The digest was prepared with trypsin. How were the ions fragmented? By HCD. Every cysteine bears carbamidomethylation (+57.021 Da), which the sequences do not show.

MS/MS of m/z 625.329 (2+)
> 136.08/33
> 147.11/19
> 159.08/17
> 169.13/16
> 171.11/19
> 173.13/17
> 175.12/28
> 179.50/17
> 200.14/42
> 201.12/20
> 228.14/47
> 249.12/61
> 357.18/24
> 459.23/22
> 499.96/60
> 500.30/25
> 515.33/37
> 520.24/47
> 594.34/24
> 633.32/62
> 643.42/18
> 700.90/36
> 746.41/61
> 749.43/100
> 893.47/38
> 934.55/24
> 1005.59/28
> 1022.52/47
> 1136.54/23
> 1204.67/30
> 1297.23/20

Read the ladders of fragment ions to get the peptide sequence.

The precursor has m/z 625.329 and charge 2+, which gives a neutral mass of 1248.643 Da.

The y series is read from the C-terminus and starts from water plus a proton (19.018):
y1 175.12: +156.10 = R
y ion 520.24: +345.12 = a gap of unknown composition
y ion 633.32: +113.08 = L/I
y ion 746.41: +113.09 = L/I
y ion 893.47: +147.06 = F
y ion 1022.52: +129.05 = E
y ion 1136.54: +114.02 = N
The whole peptide (MH+) lies 113.11 above the last y ion, matching L/I

b-ion ladder, read starting at the N-terminus, from a single proton (1.007):
b2 228.14: +227.13 = possibly A + R, or L/I + N, or Q + V
b3 357.18: +129.04 = E

Combined: LNEFLL[345.12]R. These steps give only the mass of each gap. L stands for leucine or isoleucine, which have the same mass.

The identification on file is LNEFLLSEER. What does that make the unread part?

345.12 Da is SEE, whose residues add up to 345.117.
Peptide mass: 1248.635 Da (calculated).

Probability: 99%
Matched peaks: 175.12 -> y1 +R | 520.24 -> y4 +SEE | 633.32 -> y5 +L | 746.41 -> y6 +L | 893.47 -> y7 +F | 1022.52 -> y8 +E | 1136.54 -> y9 +N | 228.14 -> b2 +LN | 357.18 -> b3 +E | 200.14 -> a2